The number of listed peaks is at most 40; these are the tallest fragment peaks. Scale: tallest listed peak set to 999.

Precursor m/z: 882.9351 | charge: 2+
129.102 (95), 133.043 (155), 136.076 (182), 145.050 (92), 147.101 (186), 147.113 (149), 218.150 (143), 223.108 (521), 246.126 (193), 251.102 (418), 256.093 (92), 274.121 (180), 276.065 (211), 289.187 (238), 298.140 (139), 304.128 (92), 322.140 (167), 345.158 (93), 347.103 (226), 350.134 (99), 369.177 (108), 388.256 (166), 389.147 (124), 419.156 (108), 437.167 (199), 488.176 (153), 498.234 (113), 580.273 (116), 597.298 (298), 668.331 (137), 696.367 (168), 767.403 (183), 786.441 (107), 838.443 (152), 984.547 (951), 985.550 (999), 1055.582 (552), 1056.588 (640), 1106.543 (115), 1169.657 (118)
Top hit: SYADC[+57.0215]IAPTGGANVVAAK, 99%
Mods: carbamidomethylation on C5; Elemental formula: C75H121N21O26S; Monoisotopic mass: 1763.8512 Da; Mass error: +2.5 ppm; Intensity explained: 78%; Bond coverage: 10 of 17; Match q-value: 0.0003; Cleavage: one end was not made by the enzyme; Order not fixed by the main ion series: S1-Y2, C5-I6, P8-T9, G10-V14
Peak annotations:
129.102 → y1-H2O
133.043 → imm(C(cam))
136.076 → imm(Y)
147.113 → y1
218.150 → y2
223.108 → a2
246.126 → int C[+57.0215]I-CO
251.102 → b2
274.121 → int C[+57.0215]I
276.065 → int DC[+57.0215]
289.187 → y3
304.128 → b3-H2O
322.140 → b3
345.158 → int C[+57.0215]IA
347.103 → int ADC[+57.0215]
350.134 → int YAD
388.256 → y4
389.147 → int DC[+57.0215]I
419.156 → b4-H2O
437.167 → b4
498.234 → int PTGGAN
786.441 → y9
984.547 → y11
985.550 → y11 iso1
1055.582 → y12
1056.588 → y12 iso1

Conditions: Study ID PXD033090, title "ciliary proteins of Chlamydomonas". Species: Chlamydomonas reinhardtii. Cilia isolated by pH shock deciliation and sucrose gradient; RIPA lysis, acetone precipitation, reduction/alkylation, trypsin digestion in SDC; nano-LC C18 (EASY-nLC1200) on Q Exactive HF-X, DDA top 20 HCD; label-free quantification. The proteins were cleaved with trypsin. Peptides were fragmented with HCD.